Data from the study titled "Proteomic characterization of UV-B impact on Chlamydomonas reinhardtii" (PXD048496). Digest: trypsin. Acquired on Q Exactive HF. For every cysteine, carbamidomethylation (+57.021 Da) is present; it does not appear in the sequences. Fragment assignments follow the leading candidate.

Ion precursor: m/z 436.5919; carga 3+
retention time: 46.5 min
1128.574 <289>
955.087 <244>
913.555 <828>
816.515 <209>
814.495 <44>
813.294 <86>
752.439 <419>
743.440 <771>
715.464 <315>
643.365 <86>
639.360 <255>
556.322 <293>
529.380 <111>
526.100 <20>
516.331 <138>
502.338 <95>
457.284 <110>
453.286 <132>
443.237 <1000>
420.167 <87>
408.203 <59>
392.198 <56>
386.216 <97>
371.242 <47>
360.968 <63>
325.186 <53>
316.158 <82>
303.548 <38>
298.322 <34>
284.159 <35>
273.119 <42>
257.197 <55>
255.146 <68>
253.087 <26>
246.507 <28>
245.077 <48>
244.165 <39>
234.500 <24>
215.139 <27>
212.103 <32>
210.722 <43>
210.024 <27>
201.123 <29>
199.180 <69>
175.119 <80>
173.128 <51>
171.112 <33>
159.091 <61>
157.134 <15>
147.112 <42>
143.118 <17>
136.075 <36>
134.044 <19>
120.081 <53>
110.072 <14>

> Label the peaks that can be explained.
175.119 y1 +R | 386.216 y4 +GGP | 443.237 y5 +G | 556.322 y6 +L | 453.286 b4 | 639.360 b5 +W | 752.439 b6 +L | 255.146 y2-NH3 | 212.103 internal-GGP | 325.186 internal-PNL | 159.091 immonium W

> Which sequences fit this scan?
{"KPNLWLLGGGPR": "near certain, 99%"}

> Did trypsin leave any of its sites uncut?
No missed cleavages.